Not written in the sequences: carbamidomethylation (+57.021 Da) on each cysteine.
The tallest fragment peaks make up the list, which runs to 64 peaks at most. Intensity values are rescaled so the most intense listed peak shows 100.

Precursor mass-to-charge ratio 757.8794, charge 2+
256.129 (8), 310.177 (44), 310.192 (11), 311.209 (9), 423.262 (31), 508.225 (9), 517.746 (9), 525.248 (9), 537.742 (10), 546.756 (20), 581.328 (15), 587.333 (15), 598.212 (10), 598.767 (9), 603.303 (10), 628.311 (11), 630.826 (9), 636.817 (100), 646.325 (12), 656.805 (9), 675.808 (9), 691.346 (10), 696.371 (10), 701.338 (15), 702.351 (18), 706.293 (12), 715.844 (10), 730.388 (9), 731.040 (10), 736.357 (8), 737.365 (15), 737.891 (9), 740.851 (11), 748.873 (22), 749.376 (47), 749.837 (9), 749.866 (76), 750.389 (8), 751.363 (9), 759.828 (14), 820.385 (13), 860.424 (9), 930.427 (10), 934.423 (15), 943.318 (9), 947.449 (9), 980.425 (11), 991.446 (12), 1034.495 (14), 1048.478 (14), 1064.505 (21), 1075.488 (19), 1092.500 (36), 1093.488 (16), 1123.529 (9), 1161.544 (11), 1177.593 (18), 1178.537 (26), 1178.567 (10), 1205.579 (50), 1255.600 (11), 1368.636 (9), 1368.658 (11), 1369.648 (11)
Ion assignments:
| m/z | ion |
|---|---|
| 310.177 | y2 +YK |
| 423.262 | y3 +I |
| 581.328 | y5 +GT |
| 636.817 | y10++ |
| 701.338 | y11++ +E |
| 691.346 | b5 |
| 820.385 | b6 +E |
| 934.423 | b7 +N |
| 991.446 | b8 +G |
| 1092.500 | b9 +T |
| 546.756 | b9++ |
| 1205.579 | b10 +I |
| 603.303 | b10++ |
| 1368.636 | b11 +Y |
| 1255.600 | y10-NH3 |
| 628.311 | y10-NH3++ |
| 1075.488 | b9-NH3 |
| 537.742 | b9-H2O++ |
| 675.808 | b11-H2O++ |
| 1064.505 | a9 |
| 1177.593 | a10 |
| 748.873 | parent-H2O++ |
| 749.376 | parent-NH3++ |
| 1369.648 | b11 M+1 |
Rank 1: IEYREENGTIYK (firm)
Modifications: none; Formula: C67H103N17O23; Bond coverage: 9 of 11; Precursor neutral mass: 1513.744 Da

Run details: Species: Adineta vaga. Sample details: material: whole animal soluble protein extract. The sample was digested using trypsin. Recorded on timsTOF Pro.